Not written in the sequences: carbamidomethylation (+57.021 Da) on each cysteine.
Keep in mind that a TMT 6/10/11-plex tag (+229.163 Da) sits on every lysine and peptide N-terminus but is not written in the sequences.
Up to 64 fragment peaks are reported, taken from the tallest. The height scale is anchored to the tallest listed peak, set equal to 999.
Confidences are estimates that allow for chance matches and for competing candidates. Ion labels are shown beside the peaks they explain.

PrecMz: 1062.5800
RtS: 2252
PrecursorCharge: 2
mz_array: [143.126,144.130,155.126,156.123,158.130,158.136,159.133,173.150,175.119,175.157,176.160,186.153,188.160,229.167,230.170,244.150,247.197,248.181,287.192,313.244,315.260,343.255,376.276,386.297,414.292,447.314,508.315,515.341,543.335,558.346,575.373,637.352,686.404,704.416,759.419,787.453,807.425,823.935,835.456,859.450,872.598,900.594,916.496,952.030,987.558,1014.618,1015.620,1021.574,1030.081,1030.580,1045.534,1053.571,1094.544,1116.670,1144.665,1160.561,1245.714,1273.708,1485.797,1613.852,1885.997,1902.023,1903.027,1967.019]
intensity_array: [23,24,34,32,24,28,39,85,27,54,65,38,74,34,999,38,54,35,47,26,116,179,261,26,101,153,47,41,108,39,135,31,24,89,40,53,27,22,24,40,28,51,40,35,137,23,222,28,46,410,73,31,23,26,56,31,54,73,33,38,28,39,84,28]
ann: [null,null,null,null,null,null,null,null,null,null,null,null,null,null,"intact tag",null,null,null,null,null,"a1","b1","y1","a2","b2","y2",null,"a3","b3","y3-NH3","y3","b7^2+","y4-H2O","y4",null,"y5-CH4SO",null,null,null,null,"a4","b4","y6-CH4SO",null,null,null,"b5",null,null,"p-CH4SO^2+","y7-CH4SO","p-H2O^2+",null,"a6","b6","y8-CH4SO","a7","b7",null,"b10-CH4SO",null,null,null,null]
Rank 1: LAEKDEEM[Oxidation]EQAK (very strong, 99%)
Modifications: oxidation on M8; Elemental formula: C82[13C]12H157N18[15N]3O31S; Calculated mass: 2123.1389 Da; Explained intensity: 70%; Bonds covered: 11 of 11; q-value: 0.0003; Residues whose order the peaks leave open: none

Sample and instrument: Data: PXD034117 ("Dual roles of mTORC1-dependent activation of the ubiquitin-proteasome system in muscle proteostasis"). Biological source: Mus musculus. The sample: material: skeletal muscle. Enzyme used for proteolysis: trypsin. Instrument of acquisition: Q Exactive HF.